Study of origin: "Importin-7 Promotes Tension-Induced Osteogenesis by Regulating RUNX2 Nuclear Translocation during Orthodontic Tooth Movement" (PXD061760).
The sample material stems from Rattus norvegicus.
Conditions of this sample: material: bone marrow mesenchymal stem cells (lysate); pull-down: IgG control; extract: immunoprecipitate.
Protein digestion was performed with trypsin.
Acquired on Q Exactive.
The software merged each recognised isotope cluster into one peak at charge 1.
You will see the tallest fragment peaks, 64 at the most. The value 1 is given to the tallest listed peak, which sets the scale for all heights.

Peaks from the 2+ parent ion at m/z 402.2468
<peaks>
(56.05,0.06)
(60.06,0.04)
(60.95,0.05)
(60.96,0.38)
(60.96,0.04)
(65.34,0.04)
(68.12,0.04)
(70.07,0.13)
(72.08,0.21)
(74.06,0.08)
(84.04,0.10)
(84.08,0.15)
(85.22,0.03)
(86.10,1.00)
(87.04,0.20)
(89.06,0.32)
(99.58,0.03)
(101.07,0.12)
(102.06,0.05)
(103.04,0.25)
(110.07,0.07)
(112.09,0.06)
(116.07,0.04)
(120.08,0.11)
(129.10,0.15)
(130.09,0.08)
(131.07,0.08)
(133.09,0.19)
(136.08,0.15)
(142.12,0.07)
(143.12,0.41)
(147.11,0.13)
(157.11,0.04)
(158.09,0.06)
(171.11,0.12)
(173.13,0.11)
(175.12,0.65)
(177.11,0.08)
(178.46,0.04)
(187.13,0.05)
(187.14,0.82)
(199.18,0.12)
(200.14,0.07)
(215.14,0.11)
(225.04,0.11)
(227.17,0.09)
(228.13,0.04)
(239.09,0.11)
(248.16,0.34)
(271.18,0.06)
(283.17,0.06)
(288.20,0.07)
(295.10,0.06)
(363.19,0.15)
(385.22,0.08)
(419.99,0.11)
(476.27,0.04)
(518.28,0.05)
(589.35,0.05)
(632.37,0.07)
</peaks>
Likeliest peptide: TILLN(deam)TK
Estimated confidence: 85%
Alternatives: anything else, 15%
Modifications: deamidation on N5 | Molecular formula: C36H66N8O12 | Calculated mass: 802.4800 Da | Explained intensity: 36% | Bond coverage: 5 of 6 | Protein match: IQ motif containing GTPase activating protein 1 (Iqgap1, A0A8I6AJK7) | Protein's organism: Rattus norvegicus | Neutral mass: 802.479 Da
Peaks accounted for: imm(L/I) = 86.10, a2 = 187.14, y2 = 248.16, y1-H2O = 129.10, y3 = 363.19, imm(K-NH3) = 84.08, y1 = 147.11, b2 = 215.14, a1 = 74.06, y1-NH3 = 130.09, y5 = 589.35, y4 = 476.27